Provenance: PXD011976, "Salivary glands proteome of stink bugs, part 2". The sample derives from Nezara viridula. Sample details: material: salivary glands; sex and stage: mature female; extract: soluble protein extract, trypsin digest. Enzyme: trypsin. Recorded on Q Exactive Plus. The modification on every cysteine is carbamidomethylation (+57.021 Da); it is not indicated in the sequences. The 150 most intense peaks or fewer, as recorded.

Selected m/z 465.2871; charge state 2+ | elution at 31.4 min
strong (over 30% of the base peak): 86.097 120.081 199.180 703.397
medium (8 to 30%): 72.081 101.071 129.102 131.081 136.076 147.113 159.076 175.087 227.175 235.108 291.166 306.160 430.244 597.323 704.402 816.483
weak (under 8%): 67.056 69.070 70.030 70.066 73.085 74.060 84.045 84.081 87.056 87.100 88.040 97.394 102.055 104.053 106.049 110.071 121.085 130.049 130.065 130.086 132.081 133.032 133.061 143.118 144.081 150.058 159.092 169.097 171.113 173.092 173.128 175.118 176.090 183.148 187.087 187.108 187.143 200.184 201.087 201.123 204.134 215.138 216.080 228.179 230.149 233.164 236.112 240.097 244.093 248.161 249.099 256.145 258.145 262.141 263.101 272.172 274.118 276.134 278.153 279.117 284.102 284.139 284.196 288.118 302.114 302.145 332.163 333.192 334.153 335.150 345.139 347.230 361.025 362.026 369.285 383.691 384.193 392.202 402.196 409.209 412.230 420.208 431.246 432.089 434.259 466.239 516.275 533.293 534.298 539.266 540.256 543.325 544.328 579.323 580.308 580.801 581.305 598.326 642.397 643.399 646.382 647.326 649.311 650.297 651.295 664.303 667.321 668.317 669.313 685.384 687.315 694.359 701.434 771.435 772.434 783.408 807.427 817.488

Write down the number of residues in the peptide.
Residue count: 9.

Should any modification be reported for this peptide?
Negative.

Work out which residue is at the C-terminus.
That is lysine (K).

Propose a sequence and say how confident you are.
ILGLIESGK (firm)

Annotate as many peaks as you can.
147.11 (y1); 204.13 (y2); 291.17 (y3); 420.21 (y4); 533.29 (y5); 646.38 (y6); 703.40 (y7); 816.48 (y8); 227.18 (b2); 284.20 (b3); 129.10 (y1-H2O); 130.09 (y1-NH3); 187.11 (y2-NH3); 402.20 (y4-H2O); 258.15 (y5-H2O²⁺); 685.38 (y7-H2O); 199.18 (a2); 84.05 (imm(E-H2O)); 84.08 (imm(K-NH3)); 86.10 (imm(L/I)); 102.06 (imm(E)); 87.10 (imm(L/I)+i); 200.18 (a2+i); 228.18 (b2+i); 534.30 (y5+i); 704.40 (y7+i); 817.49 (y8+i)

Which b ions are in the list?
b2 and b3.

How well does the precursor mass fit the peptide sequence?
The calculated m/z is 465.2869, so the error is +0.3 ppm.